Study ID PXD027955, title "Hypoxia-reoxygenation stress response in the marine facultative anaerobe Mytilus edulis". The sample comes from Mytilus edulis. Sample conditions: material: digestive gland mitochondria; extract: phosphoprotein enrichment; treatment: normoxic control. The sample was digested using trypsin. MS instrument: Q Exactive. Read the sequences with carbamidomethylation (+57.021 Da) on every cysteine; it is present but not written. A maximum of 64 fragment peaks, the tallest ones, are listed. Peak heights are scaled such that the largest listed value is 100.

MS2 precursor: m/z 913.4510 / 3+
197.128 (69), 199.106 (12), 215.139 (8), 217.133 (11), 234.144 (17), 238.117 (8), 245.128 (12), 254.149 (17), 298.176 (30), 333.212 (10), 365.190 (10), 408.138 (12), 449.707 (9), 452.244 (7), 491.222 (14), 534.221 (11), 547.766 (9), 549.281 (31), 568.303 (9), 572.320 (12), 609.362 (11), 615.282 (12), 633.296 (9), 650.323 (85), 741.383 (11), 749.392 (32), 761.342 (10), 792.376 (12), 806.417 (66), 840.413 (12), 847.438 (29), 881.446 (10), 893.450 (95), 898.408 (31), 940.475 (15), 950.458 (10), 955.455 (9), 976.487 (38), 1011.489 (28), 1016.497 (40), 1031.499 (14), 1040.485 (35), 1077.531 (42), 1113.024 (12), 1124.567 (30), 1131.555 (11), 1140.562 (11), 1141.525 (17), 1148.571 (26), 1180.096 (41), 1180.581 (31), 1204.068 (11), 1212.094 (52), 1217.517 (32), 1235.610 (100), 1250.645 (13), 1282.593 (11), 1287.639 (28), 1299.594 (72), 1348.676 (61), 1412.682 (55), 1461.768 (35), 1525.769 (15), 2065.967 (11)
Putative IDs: {"LTTPTYGDLNHLISATM[Oxidation]SGVTTCLR": "99%"}
Modifications: oxidation on M17 | Formula: C116H192N32O40S2 | Monoisotopic mass: 2737.3415 Da | Protein: Tubulin beta chain (MEDL_21936, A0A8S3RLV9) | Residues: 217-241 | Species: Mytilus edulis | Stretches of unproven order: L1-T2, P4-T5, G7-H11, S14-A15, T22-R25
Matched peaks: 893.450 = y8; 650.323 = y5; 1299.594 = y12; 197.128 = b2-H2O; 806.417 = y7; 1348.676 = y13-CH4SO; 1412.682 = y13; 1212.094 = y22²⁺; 1077.531 = y10-CH4SO; 976.487 = y9-CH4SO; 1461.768 = y14-CH4SO; 1040.485 = y9; 749.392 = y6; 549.281 = y4; 298.176 = b3-H2O; 1148.571 = y11-CH4SO; 1141.525 = y10; 1525.769 = y14; 1031.499 = y19²⁺; 199.106 = internal TP; 1113.024 = y20²⁺; 1282.593 = y12-NH3; 534.221 = internal PTYGD; 365.190 = internal LNH; 633.296 = y5-NH3; 215.139 = b2